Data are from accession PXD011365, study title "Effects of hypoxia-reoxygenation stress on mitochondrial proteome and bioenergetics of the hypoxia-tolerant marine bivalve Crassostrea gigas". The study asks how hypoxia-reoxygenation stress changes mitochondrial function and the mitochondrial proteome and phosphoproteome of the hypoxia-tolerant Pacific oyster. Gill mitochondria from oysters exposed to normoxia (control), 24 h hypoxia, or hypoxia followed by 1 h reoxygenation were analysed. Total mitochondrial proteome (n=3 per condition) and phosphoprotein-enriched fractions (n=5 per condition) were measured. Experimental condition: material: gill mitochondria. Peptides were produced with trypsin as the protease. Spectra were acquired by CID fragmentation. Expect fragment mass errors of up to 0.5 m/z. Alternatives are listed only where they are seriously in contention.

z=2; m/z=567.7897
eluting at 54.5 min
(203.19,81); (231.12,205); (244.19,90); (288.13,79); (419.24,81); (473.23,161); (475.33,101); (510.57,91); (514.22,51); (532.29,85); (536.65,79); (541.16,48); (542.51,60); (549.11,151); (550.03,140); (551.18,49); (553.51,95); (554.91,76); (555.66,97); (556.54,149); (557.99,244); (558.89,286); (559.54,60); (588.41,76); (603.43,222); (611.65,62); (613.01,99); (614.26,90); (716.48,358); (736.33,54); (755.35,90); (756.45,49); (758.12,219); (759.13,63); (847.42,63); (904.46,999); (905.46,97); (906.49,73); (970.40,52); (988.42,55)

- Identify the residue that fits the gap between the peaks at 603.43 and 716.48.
  The match is leucine or isoleucine (L/I): gap 113.05, residue mass 113.08.

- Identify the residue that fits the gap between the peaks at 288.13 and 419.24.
  The residue mass of methionine (M) is 131.04, which matches the gap of 131.11.

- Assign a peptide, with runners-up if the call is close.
  TEGMIEDLVK, probability 0.99

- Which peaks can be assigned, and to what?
  203.19  a2
231.12  b2
288.13  b3
419.24  b4
514.22  b5-H2O
532.29  b5
558.89  prec-H2O++
603.43  y5
716.48  y6
847.42  y7
904.46  y8
905.46  y8 iso1
970.40  b9-H2O
988.42  b9

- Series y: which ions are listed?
  y5, y6, y7 and y8.